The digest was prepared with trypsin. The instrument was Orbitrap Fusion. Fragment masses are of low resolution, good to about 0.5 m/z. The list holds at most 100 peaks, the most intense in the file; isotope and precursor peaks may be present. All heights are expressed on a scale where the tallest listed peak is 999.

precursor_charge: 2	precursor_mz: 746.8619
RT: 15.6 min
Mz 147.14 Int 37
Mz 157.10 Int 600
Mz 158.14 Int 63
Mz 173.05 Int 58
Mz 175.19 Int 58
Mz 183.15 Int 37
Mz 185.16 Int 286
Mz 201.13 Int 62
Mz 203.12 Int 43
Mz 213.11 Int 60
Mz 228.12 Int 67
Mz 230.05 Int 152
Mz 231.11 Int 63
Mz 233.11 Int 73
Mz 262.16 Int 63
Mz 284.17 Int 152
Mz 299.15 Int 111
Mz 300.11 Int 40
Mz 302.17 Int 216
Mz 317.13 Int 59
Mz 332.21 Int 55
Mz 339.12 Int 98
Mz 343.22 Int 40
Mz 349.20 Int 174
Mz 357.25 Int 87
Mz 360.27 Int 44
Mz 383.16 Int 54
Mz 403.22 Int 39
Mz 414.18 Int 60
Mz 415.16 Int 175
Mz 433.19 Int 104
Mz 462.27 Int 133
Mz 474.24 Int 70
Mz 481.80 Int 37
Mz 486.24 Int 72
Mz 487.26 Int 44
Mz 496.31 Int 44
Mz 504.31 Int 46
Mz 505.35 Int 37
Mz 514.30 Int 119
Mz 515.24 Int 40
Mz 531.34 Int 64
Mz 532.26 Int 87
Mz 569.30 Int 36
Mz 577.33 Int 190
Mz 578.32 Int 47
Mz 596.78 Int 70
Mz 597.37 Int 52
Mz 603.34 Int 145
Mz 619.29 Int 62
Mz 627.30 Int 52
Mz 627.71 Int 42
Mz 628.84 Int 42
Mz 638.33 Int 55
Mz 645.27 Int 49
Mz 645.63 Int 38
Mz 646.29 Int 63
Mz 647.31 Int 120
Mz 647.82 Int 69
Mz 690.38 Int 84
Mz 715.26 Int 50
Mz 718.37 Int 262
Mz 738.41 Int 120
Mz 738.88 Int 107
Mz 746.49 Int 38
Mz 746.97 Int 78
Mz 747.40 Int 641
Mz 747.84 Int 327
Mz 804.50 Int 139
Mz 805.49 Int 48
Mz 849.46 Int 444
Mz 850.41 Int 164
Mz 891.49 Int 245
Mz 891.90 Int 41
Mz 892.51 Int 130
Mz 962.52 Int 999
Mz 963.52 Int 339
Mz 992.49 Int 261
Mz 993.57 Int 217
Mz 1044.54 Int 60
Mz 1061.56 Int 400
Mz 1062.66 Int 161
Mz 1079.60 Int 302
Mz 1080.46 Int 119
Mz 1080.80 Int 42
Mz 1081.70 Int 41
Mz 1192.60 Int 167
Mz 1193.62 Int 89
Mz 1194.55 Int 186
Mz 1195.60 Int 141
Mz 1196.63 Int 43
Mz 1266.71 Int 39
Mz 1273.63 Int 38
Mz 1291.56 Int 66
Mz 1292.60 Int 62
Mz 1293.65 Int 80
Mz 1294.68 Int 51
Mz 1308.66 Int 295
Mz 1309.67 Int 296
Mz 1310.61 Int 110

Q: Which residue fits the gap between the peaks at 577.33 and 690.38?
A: With a residue mass of 113.08, leucine or isoleucine (L/I) matches the gap of 113.05.

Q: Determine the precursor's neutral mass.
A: Take the m/z, subtract 1.00728, multiply what remains by 2, and you get 1491.709 Da.

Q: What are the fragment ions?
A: y1 +K (147.14), y2 +D (262.16), y3 +S (349.20), y4 +L (462.27), y5 +D (577.33), y6 +L (690.38), y7 +N (804.50), y8 +S (891.49), y9 +T (992.49), y10 +S (1079.60), y11 +D (1194.55), y12 +N (1308.66), b2 +AI (185.16), b3 +N (299.15), b4 +D (414.18), y3-NH3 (332.21), y10-H2O (1061.56), y12-NH3 (1291.56), a2 (157.10), y5 iso1 (578.32), y7 iso1 (805.49), y10-H2O iso1 (1062.66), y10 iso1 (1080.46), y11 iso1 (1195.60), y12-NH3 iso1 (1292.60), y12 iso1 (1309.67)

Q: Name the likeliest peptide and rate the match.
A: AINDSTSNLDLSDK, probability 99%

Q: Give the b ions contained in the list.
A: b2, b3 and b4.